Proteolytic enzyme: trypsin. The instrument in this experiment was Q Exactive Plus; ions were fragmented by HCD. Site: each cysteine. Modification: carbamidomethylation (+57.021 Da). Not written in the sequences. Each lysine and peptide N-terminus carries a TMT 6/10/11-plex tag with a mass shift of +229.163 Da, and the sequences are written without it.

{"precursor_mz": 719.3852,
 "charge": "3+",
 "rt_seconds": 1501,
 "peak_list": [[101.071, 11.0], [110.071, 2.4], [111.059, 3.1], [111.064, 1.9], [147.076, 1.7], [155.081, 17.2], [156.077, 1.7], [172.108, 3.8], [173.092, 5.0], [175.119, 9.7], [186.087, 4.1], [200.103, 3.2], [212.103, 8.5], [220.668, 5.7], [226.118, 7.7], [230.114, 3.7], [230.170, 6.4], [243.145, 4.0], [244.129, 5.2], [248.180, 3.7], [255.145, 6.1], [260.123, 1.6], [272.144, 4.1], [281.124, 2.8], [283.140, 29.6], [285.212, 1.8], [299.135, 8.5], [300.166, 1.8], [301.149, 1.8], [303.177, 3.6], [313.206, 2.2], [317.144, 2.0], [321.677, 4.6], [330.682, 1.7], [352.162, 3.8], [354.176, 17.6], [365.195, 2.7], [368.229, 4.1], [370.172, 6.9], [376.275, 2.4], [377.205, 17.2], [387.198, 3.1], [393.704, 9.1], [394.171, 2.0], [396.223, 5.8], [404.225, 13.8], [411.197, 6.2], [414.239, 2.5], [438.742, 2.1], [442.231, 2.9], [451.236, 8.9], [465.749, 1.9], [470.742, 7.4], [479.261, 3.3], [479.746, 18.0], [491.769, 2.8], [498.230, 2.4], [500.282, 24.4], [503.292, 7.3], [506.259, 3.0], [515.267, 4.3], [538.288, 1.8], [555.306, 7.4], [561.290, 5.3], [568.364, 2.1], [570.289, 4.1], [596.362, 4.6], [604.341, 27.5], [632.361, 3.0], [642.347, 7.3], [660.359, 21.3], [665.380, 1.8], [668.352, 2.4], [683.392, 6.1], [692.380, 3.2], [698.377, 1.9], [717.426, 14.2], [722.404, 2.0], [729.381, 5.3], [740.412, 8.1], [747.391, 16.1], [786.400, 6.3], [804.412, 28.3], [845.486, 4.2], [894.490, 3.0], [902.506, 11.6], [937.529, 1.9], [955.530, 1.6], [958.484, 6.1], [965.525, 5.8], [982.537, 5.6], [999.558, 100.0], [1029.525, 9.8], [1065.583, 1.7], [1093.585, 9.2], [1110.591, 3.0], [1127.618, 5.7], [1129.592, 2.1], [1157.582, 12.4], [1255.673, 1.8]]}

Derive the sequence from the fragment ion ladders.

The neutral mass calculated from the precursor m/z 719.3852 and charge 3+ is 2155.134 Da.

Take water plus a proton (19.018) as the start and read the y series from the C-terminus:
y1 175.119: +156.101 = R
y2 303.177: +128.058 = Q
y3 404.225: +101.048 = T
y4 503.292: +99.067 = V
y5 604.341: +101.049 = T
y6 717.426: +113.085 = L/I
y7 845.486: +128.060 = Q
y8 902.506: +57.020 = G
y9 999.558: +97.052 = P
y10 1127.618: +128.060 = Q
y? 1255.673: +128.055 = tentatively Q, or A + G, order unknown
The gap from the last y ion to the whole peptide (MH+) is 900.47, which corresponds to an unread stretch

Stepping through the b ions from the N-terminus, beginning from a proton (1.007):
b1 377.205: +376.198 = M(+15.99) with the terminal +229.16
b3 561.290: +184.085 = tentatively P + S, order unknown
b4 660.359: +99.069 = V
b5 747.391: +87.032 = S
b6 804.412: +57.021 = G
b8 958.484: +154.072 = tentatively G + P, order unknown
b9 1029.525: +71.041 = A
b10 1157.582: +128.057 = Q

Given the precursor mass, the b ion at 804.412 and the y ion at 1255.673 break bonds that are 97.06 apart: P
Given the precursor mass, the b ion at 958.484 and the y ion at 1255.673 break bonds that are 57.01 apart: G

These steps get as far as M(+15.99){184.085}VSGPGAQPGQLTVTQR, leaving the gaps open. Mass does not tell L from I, so L stands for either.

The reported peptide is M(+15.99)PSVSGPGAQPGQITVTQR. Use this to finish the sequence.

Gap 184.085 -> PS (184.085)
The whole peptide comes to 2155.126 Da, against 2155.134 measured.

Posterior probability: 99%
Marked peaks: 175.12: y_1 +R | 303.18: y_2 +Q | 404.23: y_3 +T | 503.29: y_4 +V | 604.34: y_5 +T | 717.43: y_6 +I | 845.49: y_7 +Q | 902.51: y_8 +G | 999.56: y_9 +P | 500.28: y_9²⁺ | 1127.62: y_10 +Q | 1255.67: y_12 +GA | 377.21: b_1 +M(+15.99) | 561.29: b_3 +PS | 660.36: b_4 +V | 747.39: b_5 +S | 804.41: b_6 +G | 958.48: b_8 +PG | 1029.53: b_9 +A | 1157.58: b_10 +Q | 387.20: y_3-NH3 | 243.15: y_4-H2O²⁺ | 414.24: y_7-H2O²⁺ | 982.54: y_9-NH3 | 491.77: y_9-NH3²⁺ | 1110.59: y_10-NH3 | 555.31: y_10-H2O²⁺ | 668.35: y_13-NH3²⁺ | 596.36: b_4-CH4SO | 642.35: b_4-H2O | 683.39: b_5-CH4SO | 729.38: b_5-H2O | 740.41: b_6-CH4SO | 786.40: b_6-H2O | 894.49: b_8-CH4SO | 965.53: b_9-CH4SO | 1093.59: b_10-CH4SO | 632.36: a_4 | 1129.59: a_10 | 155.08: int(GP) | 172.11: int(AQ-CO) | 186.09: int(GQ) | 200.10: int(AQ) | 212.10: int(GPG) | 226.12: int(QP) | 230.11: int(TQ) | 244.13: int(VSG) | 283.14: int(QPG) | 299.14: int(SGPG) | 354.18: int(PGAQ) | 396.22: int(PGQI) | 411.20: int(QPGQ) | 101.07: immonium Q | 230.17: tag ion